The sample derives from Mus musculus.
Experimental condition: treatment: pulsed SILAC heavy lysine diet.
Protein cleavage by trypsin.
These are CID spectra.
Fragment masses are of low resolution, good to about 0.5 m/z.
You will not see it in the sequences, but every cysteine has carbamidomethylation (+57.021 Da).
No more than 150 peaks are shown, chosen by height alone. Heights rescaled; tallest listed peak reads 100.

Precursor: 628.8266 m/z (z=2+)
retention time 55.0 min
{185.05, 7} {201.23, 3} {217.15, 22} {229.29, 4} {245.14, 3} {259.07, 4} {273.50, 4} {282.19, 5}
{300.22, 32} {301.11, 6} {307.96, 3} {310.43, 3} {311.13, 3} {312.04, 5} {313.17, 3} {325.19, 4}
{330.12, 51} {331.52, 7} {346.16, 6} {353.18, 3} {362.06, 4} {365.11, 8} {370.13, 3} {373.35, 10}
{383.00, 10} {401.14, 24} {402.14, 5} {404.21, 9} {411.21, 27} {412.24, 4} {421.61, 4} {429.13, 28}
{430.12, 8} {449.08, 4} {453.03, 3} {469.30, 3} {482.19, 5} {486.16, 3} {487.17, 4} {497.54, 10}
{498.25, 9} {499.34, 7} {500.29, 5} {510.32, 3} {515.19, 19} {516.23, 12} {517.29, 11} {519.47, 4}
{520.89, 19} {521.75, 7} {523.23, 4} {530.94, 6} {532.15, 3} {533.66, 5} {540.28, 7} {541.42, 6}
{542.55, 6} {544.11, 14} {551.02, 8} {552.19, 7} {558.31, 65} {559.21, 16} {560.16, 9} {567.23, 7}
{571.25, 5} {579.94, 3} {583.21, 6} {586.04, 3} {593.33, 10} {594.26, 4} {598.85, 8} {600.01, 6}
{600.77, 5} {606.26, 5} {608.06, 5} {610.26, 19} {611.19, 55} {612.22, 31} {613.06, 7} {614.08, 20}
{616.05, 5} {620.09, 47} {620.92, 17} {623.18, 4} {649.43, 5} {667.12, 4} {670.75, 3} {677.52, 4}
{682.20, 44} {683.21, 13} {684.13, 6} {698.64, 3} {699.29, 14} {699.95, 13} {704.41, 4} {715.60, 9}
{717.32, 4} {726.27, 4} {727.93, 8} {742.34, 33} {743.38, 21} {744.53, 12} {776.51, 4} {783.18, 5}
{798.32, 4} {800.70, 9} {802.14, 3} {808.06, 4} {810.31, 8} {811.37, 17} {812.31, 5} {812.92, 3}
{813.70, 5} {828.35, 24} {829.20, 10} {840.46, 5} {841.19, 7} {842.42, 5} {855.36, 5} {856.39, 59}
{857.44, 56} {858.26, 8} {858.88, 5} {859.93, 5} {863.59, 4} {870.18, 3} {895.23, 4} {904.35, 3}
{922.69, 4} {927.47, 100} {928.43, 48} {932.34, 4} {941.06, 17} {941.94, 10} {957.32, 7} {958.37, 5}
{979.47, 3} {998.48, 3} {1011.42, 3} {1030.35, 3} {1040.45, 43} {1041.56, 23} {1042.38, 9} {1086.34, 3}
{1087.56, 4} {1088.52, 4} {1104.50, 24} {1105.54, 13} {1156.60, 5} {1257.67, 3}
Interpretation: TDIANLAEEFK(+6.02)
Confidence: 0.99
Mods: a heavy SILAC label on K11
Monoisotopic mass: 1255.6392 Da
Explained intensity: 49%
Cleavages seen: 8 of 10
Protein match: Aconitate hydratase, mitochondrial (Aco2, Q99KI0)
Location: 313-323
Taxon: Mus musculus
Observed mass: 1255.639 Da
Identified fragments:
ion	m/z
y2	300.22
y3	429.13
y4	558.31
y6	742.34
y7	856.39
y8	927.47
y9	1040.45
y9++	520.89
b2	217.15
b3	330.12
b4	401.14
b5	515.19
b7	699.29
b8	828.35
b9	957.32
b10	1104.50
y3-H2O	411.21
b3-H2O	312.04
b5-NH3	498.25
b6-H2O	610.26
b8-H2O	810.31
b8-NH3	811.37
precursor-H2O++	620.09
b4 isotope	402.14
y3 isotope	430.12
y4 isotope	559.21
b8-NH3 isotope	812.31
b8 isotope	829.20
y8 isotope	928.43
b9 isotope	958.37
y9 isotope	1041.56
b10 isotope	1105.54